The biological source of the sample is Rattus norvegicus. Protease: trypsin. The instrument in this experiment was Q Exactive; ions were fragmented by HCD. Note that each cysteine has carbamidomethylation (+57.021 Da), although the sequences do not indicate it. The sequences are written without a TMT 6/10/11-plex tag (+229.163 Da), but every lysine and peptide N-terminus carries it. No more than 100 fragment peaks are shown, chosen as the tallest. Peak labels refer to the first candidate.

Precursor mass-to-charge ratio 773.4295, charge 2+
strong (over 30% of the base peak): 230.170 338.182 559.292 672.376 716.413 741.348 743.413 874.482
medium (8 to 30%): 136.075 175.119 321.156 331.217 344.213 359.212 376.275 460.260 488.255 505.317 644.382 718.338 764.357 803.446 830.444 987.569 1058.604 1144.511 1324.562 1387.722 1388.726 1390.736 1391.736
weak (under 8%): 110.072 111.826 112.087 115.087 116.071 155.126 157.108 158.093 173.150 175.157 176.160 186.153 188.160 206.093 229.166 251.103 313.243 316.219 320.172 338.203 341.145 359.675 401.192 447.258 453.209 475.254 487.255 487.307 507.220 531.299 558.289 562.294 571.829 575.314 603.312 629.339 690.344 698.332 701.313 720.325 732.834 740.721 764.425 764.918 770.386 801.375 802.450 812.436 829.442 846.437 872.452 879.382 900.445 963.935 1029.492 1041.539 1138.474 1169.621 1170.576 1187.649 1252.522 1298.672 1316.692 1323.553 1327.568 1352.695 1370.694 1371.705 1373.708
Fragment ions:
376.275,y(1)
505.317,y(2)
716.413,y(4)
803.446,y(5)
874.482,y(6)
987.569,y(7)
1058.604,y(8)
1187.649,y(9)
359.212,b(1)
488.255,b(2)
559.292,b(3)
672.376,b(4)
743.413,b(5)
830.444,b(6)
1041.539,b(8)
1170.576,b(9)
487.307,y(2)-H2O
812.436,b(6)-H2O
331.217,a(1)
460.260,a(2)
531.299,a(3)
644.382,a(4)
802.450,a(6)
764.425,prec-H2O++
764.918,prec-NH3++
341.145,internal PNE
230.170,cleaved tag
Match: EEAIASPNEK (confidence 0.99)
Monoisotopic mass: 1544.8452 Da
Precursor error: -0.5 ppm
Explained intensity: 51%
Backbone bonds with an ion: 8 of 9
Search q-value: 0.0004
Protein: Rho GTPase activating protein 31 (Arhgap31, D4A987)
Location: 827-836